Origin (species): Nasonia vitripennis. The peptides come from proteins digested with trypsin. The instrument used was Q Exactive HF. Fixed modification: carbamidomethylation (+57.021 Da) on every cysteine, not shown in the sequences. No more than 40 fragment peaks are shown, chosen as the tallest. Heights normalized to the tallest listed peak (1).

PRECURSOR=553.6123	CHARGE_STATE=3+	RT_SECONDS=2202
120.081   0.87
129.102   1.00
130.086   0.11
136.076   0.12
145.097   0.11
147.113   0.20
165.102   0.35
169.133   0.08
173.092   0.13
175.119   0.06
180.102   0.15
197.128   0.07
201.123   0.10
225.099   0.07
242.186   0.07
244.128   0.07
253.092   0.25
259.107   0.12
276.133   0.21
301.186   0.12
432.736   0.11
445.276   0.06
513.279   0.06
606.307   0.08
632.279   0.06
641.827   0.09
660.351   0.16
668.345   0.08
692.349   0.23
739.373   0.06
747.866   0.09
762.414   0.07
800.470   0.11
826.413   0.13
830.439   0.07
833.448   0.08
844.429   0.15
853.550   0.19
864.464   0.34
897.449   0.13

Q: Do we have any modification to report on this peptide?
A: Yes, list oxidation on M11.

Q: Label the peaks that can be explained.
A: 147.113 [y1] | 445.276 [y4] | 739.373 [y6] | 826.413 [y7] | 897.449 [y8] | 513.279 [y9++] | 606.307 [y11++] | 641.827 [y12++] | 692.349 [y13++] | 276.133 [b2] | 129.102 [y1-H2O] | 130.086 [y1-NH3] | 242.186 [y2-H2O] | 762.414 [y7-CH4SO] | 833.448 [y8-CH4SO] | 660.351 [y13-CH4SO++] | 259.107 [b2-NH3] | 244.128 [internal TAA] | 120.081 [immonium F]

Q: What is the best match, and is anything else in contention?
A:
1. FQTAADKASFM[+15.9949]GQLK (prob. 0.99)

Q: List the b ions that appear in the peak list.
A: b2.

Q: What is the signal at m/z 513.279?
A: The ion y9++ accounts for m/z 513.279: the last 9 residues (KASFMGQLK), charge 2+.

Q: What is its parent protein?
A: 60S ribosomal protein L3 (A0A7M7HF12), residues 366 to 380.